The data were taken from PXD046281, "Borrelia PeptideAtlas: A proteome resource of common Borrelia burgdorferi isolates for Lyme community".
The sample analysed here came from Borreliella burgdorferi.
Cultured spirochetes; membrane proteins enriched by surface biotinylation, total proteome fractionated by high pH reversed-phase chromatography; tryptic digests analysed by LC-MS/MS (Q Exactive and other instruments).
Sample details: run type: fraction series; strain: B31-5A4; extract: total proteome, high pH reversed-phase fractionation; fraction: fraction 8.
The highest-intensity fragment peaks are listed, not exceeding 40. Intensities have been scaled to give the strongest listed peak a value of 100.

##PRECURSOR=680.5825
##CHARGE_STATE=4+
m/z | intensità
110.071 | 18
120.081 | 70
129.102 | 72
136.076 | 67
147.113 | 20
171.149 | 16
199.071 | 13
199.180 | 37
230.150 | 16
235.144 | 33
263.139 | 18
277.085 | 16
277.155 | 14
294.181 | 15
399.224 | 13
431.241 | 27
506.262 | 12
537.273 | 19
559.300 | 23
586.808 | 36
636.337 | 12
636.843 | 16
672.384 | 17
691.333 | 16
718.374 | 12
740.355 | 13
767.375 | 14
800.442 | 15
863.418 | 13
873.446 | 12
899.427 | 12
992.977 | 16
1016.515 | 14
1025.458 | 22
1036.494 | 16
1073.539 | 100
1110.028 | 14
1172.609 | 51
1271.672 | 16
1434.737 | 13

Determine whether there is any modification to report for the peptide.
Yes, the peptide has oxidation on M9.

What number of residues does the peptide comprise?
Number of residues: 22.

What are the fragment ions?
y(1) = 147.113, y(2) = 294.181, y(3) = 431.241, y(4) = 559.300, y(5) = 672.384, y(6) = 800.442, y(8) = 1016.515, y(9) = 1073.539, y(9)++ = 537.273, y(10) = 1172.609, y(10)++ = 586.808, y(11) = 1271.672, y(11)++ = 636.337, y(12) = 1434.737, b(2) = 230.150, b(4) = 506.262, b(6) = 767.375, b(8) = 1025.458, y(1)-H2O = 129.102, y(2)-NH3 = 277.155, int YV-CO = 235.144, int YV = 263.139, int EM[Oxidation] = 277.085, H immonium = 110.071, F immonium = 120.081, Y immonium = 136.076, y(11)++ isotope = 636.843

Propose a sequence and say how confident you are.
TKEFNFEEM[Oxidation]IYVVGSEQIQHFK
Confidence in the match: 99%

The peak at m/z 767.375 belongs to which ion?
m/z 767.375 is identified as b(6), representing the first 6 residues (TKEFNF), charge 1+.

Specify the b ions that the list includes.
b2, b4, b6 and b8.

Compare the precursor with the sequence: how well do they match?
Calculated m/z 680.5823 implies an error of +0.3 ppm.

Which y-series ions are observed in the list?
y1, y2, y3, y4, y5, y6, y8, y9, y10, y11 and y12.